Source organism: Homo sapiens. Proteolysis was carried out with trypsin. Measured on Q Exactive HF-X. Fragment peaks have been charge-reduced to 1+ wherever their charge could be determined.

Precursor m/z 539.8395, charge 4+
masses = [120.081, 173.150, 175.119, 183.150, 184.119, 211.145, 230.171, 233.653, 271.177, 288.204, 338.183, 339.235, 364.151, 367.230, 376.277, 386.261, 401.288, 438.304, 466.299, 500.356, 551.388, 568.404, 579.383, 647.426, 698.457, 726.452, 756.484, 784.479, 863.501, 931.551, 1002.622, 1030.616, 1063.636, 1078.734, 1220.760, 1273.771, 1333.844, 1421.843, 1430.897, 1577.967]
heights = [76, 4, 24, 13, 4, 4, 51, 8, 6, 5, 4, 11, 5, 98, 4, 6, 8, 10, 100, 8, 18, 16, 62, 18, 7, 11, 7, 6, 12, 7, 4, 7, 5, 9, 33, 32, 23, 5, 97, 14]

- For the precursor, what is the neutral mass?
  Mass (neutral) 2155.329 Da, computed as (m/z − 1.00728) × 4.

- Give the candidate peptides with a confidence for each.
  (tmt)-HVLFPLK(tmt)SEFVILR (99%)

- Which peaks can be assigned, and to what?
  175.119 is y1, 288.204 is y2, 401.288 is y3, 500.356 is y4, 647.426 is y5, 863.501 is y7, 1220.760 is y8, 1333.844 is y9, 1430.897 is y10, 1577.967 is y11, 367.230 is b1, 184.119 is b1++, 466.299 is b2, 233.653 is b2++, 579.383 is b3, 726.452 is b4, 271.177 is y2-NH3, 339.235 is a1, 438.304 is a2, 551.388 is a3, 698.457 is a4, 183.150 is int(PL-CO), 211.145 is int(PL), 364.151 is int(SEF), 568.404 is int(PLK(tmt)), 784.479 is int(PLK(tmt)SE), 931.551 is int(PLK(tmt)SEF), 120.081 is Imm-F, 230.171 is cleaved tag

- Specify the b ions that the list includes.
  b1, b2, b3 and b4.

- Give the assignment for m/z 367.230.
  The peak at m/z 367.230 belongs to b1, i.e. the first residue (H), charge 1+.

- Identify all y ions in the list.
  y1, y2, y3, y4, y5, y7, y8, y9, y10 and y11.

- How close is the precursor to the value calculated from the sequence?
  The calculated value is m/z 539.8395, and the resulting error is +0.1 ppm.